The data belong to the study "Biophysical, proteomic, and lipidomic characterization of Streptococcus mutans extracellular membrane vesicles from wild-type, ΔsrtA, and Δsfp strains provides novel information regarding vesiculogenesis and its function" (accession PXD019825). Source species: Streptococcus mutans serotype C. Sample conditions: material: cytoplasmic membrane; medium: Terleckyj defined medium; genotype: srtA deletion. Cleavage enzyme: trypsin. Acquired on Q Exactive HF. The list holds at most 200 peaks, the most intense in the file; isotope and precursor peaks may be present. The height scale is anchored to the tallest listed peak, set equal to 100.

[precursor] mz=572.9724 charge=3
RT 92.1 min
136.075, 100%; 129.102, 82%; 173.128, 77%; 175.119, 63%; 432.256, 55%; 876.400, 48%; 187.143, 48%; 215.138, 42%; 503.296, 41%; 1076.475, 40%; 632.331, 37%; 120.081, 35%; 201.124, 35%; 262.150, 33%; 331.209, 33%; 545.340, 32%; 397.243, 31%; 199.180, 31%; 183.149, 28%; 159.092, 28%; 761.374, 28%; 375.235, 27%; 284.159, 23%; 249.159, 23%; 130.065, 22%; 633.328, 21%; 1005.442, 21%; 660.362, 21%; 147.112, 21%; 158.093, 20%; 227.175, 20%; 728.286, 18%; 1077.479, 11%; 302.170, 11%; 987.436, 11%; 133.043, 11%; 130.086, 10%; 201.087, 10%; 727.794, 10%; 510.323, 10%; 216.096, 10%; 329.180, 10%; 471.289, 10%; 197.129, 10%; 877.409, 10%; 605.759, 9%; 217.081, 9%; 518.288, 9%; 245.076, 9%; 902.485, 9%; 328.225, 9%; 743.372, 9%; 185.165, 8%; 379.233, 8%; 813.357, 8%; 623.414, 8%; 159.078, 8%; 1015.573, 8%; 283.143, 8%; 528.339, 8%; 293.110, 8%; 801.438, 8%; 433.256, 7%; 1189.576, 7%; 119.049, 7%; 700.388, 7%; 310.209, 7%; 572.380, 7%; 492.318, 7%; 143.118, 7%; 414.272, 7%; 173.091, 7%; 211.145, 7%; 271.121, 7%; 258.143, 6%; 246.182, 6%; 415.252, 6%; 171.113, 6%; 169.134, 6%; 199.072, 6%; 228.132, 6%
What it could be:
1) SLTILLAEDEEQLSR	firm, 99%
Chemical formula: C73H125N19O28; Mass error: +0.7 ppm; Bond coverage: 13 of 14; Precursor neutral mass: 1715.895 Da; Residues whose order the peaks leave open: S1-L2
What each peak is:
y1-NH3 158.093
a2 173.128
y1 175.119
b2 201.124
y2 262.150
b3-H2O 284.159
b3 302.170
internal QLS 329.180
y3 375.235
b4-H2O 397.243
b4 415.252
y4 503.296
b5-H2O 510.323
b5 528.339
b6-H2O 623.414
y5 632.331
y6-H2O 743.372
y6 761.374
y7 876.400
y7 M+1 877.409
y8-H2O 987.436
y8 1005.442
y9 1076.475
y9 M+1 1077.479
y10 1189.576